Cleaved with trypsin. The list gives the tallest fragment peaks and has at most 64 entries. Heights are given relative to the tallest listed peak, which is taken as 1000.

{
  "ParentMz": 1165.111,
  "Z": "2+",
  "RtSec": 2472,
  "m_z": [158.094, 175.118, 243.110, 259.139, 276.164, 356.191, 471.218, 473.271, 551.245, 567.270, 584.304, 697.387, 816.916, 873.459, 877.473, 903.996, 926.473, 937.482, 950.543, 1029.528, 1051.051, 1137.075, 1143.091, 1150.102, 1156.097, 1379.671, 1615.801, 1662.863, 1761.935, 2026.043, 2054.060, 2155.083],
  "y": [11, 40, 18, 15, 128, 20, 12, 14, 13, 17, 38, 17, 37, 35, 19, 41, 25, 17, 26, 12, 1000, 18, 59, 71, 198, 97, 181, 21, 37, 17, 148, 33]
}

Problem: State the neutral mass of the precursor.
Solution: Multiplying (m/z − 1.00728) by 2 gives a neutral mass of 2328.207 Da.

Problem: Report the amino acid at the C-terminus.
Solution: Arginine, i.e. R.

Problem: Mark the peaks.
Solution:
ion	m/z
y1 +R	175.118
y2 +T	276.164
y7	877.473
y13	1379.671
y15(2+) +PR	816.916
y16(2+) +I	873.459
y17(2+) +Q	937.482
y19(2+) +LN	1051.051
b5	584.304
b6 +I	697.387
b8 +PR	950.543
b16	1662.863
b17 +V	1761.935
b19 +YE	2054.060
b20 +T	2155.083
y1-NH3	158.094
y2-NH3	259.139
y4-NH3	551.245
y15-NH3	1615.801
b5-NH3	567.270
a19	2026.043
prec-H2O(2+)	1156.097
int(LNQ)	356.191
int(DLNQ)	471.218
int(PIVY)	473.271

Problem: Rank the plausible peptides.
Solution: IDLNQIPRPGSSSSPIVYETR
Est. probability: 99%

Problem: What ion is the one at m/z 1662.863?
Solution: The m/z 1662.863 peak is b16, meaning the first 16 residues (IDLNQIPRPGSSSSPI), charge 1+.